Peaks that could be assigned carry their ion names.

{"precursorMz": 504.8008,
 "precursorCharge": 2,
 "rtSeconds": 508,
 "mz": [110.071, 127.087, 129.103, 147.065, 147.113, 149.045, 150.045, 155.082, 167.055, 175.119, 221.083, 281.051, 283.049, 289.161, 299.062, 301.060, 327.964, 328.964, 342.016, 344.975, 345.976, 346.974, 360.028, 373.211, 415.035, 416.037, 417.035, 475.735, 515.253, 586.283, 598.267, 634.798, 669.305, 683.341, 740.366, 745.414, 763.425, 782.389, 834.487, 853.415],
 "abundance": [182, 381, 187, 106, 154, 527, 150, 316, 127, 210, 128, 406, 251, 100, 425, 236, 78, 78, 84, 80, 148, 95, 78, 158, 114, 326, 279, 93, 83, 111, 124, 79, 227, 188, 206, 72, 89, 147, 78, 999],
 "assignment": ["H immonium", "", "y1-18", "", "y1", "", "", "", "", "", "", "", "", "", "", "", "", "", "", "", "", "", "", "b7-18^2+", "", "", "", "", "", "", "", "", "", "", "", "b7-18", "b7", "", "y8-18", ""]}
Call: RHGPTITVK
Est. probability: 90%
Theoretical neutral mass: 1007.5876 Da | Error: -0.6 ppm | Matched intensity: 12% | Bond coverage: 2 of 8 | Stretches of unproven order: R1-T7

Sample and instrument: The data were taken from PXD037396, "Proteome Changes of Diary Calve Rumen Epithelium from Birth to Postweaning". Sample organism: Bos taurus. Rumen epithelium ground in liquid nitrogen, lysed in urea buffer, reduced, alkylated, acetone precipitated, trypsin digested and C18 desalted. Label-free nanoLC-MS/MS on a C18 column with a Q Exactive HF, data-dependent top-40 HCD. Sample conditions: strain: Holstein; material: rumen epithelium. Enzymatic digestion was performed using trypsin. Peptides were fragmented with HCD and the spectra were recorded on Q Exactive HF.